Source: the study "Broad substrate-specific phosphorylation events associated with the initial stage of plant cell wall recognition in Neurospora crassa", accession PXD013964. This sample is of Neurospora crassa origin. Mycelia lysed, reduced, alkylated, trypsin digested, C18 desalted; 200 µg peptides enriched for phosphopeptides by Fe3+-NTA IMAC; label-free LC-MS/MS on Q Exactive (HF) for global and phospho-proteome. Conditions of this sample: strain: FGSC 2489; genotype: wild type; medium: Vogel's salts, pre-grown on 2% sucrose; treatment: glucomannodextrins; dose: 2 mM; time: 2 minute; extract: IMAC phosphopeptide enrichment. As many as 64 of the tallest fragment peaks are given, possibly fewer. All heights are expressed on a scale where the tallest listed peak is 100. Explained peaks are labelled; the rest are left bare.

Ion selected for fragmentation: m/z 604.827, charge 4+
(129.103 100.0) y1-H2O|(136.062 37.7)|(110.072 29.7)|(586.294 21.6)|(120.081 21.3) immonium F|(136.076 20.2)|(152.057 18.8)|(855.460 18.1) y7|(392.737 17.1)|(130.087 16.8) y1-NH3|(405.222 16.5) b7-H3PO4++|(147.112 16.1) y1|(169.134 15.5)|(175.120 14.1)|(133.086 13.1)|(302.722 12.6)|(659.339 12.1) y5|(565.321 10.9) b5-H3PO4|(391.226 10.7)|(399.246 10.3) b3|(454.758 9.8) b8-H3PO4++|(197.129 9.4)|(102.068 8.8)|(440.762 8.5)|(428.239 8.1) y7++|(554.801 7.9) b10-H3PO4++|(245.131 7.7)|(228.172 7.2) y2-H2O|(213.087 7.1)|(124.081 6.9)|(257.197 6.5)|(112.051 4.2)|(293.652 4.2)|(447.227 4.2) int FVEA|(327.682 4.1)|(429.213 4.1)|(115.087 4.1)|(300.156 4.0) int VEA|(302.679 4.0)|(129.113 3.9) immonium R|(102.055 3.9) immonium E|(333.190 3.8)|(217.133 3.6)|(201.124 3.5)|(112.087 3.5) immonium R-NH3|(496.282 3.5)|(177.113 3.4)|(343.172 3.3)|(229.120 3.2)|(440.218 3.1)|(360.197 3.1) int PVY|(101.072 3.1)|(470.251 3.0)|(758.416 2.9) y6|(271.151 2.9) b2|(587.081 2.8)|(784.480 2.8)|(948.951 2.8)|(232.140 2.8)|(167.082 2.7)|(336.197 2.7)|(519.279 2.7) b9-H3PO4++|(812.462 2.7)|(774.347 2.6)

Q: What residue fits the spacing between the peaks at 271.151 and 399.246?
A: Here the gap is 128.095, a match for lysine (K) with its residue mass of 128.095.

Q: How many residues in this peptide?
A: 20 residues long.

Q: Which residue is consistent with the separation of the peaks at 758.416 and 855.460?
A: The difference is 97.044, which corresponds to proline (P), residue mass 97.053.

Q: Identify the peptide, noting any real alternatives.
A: {"NRKPS(+79.97)PFVEAVKKPVYSYVK": "confident"}

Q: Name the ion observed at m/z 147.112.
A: The peak at m/z 147.112 belongs to y1, i.e. the last residue (K), charge 1+.

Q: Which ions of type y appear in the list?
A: y1, y5, y6 and y7.